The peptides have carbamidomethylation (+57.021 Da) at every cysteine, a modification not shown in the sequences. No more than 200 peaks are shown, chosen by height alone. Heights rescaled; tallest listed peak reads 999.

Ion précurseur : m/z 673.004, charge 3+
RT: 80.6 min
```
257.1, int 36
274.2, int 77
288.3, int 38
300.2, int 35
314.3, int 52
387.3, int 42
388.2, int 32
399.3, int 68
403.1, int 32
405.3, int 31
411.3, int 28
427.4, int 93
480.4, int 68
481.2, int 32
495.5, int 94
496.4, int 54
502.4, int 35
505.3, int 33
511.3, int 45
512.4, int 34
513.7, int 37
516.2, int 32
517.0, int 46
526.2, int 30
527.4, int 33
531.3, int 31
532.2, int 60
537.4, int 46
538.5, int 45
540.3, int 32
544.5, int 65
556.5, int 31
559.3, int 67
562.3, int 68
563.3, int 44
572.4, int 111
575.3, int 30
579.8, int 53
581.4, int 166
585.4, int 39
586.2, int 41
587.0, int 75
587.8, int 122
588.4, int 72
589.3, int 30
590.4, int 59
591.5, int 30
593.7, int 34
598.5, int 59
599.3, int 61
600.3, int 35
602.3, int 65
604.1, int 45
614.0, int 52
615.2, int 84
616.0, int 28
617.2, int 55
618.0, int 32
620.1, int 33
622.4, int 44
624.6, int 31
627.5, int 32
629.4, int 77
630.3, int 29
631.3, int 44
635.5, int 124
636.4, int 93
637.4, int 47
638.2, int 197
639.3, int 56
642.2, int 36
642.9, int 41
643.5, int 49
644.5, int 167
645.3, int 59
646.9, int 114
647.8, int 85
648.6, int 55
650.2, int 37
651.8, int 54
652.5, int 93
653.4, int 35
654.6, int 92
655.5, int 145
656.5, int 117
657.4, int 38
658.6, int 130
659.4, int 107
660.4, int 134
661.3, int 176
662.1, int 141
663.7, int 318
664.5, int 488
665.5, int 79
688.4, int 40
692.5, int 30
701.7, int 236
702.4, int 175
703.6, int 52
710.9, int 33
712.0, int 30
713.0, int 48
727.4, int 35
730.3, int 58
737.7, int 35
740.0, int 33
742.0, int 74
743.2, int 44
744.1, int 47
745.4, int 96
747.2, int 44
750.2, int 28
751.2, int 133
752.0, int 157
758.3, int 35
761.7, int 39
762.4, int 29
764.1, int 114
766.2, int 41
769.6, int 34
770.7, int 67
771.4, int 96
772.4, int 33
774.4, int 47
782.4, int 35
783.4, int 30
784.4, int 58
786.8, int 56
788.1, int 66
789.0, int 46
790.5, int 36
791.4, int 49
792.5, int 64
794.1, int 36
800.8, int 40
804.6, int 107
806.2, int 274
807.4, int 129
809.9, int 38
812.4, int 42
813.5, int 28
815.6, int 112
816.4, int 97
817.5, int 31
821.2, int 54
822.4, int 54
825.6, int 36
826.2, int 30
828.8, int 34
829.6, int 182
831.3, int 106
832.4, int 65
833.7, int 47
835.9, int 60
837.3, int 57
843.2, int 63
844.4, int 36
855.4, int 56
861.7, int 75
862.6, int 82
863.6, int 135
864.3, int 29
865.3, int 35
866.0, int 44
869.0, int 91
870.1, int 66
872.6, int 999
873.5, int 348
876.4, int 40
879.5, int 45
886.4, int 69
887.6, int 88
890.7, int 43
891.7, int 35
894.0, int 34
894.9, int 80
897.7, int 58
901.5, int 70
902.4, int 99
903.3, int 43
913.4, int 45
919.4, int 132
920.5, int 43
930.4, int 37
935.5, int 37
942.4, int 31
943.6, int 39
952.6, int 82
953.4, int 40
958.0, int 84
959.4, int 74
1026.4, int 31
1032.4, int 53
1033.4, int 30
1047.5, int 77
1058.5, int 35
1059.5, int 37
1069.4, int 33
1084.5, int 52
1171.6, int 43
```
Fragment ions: 661.3: y5; 774.4: y6 +L; 831.3: y7 +G; 587.8: y10++ +SKQ; 644.5: y11++ +I; 815.6: y14++ +QVD; 872.6: y15++ +N; 952.6: y16++ +C; 615.2: b5; 730.3: b6 +D; 930.4: b8 +IS; 1058.5: b9 +K; 635.5: y16+++ or y11-H2O++; 616.0: b5 13C; 832.4: y7 13C
Sequence: LCNQVDISKQGLEDEIR (99%)
Modifications: only the fixed ones | Theoretical neutral mass: 2015.9946 Da | Matched intensity: 16% | Bonds covered: 11 of 16 | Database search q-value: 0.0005 | Order not shown by the fragments: Q4-V5, E13-R17

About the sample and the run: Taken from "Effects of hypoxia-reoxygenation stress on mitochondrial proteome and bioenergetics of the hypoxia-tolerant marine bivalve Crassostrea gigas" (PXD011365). This sample is of Magallana gigas origin. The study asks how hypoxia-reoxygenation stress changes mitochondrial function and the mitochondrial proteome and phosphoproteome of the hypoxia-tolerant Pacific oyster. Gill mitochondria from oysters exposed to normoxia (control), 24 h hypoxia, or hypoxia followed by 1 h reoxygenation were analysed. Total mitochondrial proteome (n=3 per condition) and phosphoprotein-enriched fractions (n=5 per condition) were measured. The digest was prepared with trypsin. Fragmented using CID. Fragment m/z values are accurate only to about 0.5.